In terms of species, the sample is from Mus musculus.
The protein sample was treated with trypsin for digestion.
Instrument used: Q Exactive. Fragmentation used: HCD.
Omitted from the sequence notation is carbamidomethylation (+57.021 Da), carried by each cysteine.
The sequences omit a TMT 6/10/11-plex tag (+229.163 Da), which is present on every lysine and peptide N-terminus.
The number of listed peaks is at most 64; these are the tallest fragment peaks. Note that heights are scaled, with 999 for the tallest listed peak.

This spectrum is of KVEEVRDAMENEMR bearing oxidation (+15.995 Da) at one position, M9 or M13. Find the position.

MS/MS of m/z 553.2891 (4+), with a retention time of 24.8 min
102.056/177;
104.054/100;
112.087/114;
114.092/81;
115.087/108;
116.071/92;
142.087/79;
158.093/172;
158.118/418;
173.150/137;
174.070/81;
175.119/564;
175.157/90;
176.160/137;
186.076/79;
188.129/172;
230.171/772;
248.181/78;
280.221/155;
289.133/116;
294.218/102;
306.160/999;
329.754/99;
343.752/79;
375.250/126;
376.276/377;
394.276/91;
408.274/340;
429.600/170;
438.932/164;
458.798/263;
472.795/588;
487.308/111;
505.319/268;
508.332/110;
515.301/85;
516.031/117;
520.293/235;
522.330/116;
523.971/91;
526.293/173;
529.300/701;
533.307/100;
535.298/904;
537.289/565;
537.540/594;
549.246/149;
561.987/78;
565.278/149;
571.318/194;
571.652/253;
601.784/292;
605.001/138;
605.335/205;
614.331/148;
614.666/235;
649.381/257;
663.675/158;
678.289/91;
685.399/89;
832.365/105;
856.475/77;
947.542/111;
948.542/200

y2 at 306.160, y4 at 549.246 and y5 at 678.289 can be explained by M9 but not by M13. Site: M9. Peptide: KVEEVRDAM[Oxidation]ENEMR.

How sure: 0.99
Peak identities: 102.056 imm. E, 104.054 imm. M, 112.087 imm. R-17, 158.093 y1-17, 175.119 y1, 230.171 tag ion, 289.133 y2-17, 294.218 b1^2, 306.160 y2, 343.752 b2^2, 408.274 b3^2, 438.932 b7^3, 472.795 b4^2, 522.330 b5^2, 537.289 precursor-64^4, 537.540 precursor-64^4+i, 549.246 y4, 649.381 b7-17^2, 678.289 y5, 832.365 y7-64